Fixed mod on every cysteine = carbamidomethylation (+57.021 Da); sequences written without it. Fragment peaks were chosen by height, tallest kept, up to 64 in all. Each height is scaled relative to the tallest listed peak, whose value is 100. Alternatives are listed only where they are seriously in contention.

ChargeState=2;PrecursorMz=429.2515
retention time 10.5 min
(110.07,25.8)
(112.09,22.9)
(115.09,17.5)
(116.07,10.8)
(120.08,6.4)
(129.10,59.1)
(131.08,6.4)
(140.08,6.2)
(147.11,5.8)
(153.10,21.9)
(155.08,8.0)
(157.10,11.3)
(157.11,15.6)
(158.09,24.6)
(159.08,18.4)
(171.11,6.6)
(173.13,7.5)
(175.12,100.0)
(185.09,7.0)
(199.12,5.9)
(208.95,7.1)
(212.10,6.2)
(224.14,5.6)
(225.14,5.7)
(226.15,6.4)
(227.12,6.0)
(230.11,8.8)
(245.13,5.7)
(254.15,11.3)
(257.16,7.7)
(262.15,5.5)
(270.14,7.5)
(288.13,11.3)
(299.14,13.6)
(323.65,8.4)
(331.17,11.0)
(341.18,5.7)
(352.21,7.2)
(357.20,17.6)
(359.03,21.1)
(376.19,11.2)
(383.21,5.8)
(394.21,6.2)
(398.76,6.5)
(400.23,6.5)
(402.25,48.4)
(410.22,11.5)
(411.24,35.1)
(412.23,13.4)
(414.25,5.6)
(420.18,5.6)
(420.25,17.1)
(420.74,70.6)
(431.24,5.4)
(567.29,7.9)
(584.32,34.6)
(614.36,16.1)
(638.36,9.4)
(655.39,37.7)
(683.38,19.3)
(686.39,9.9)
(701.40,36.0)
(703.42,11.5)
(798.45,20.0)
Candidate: RSSVPGVR
Match probability: 98%
Modified residues: none
Monoisotopic mass: 856.4879 Da
Mass error: +0.6 ppm
Explained intensity: 48%
Cleavages seen: 5 of 7
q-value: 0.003
Termini: one end was not made by the enzyme
Identified fragments:
175.12 → y1
614.36 → y6
701.40 → y7
331.17 → b3
584.32 → b6
683.38 → b7
157.11 → y1-H2O
158.09 → y1-NH3
257.16 → y2-NH3
411.24 → y4-NH3
227.12 → b2-NH3
412.23 → b4-H2O
567.29 → b6-NH3
655.39 → a7
420.25 → parent-H2O++
420.74 → parent-NH3++
254.15 → internal-VPG
341.18 → internal-SVPG
112.09 → immonium R-NH3

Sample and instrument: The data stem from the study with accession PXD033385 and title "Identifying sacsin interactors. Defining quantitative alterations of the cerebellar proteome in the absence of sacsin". Organisms in this study: Homo sapiens and Mus musculus. Recorded for this sample: strain: SH-SY5Y; material: SH-SY5Y cells differentiated into neurons; genotype: SACS knockout; treatment: anti-sacsin immunoprecipitation; extract: sacsin immunoprecipitation eluate; method: Q Exactive HF. Proteolysis: trypsin. The method of fragmentation was HCD.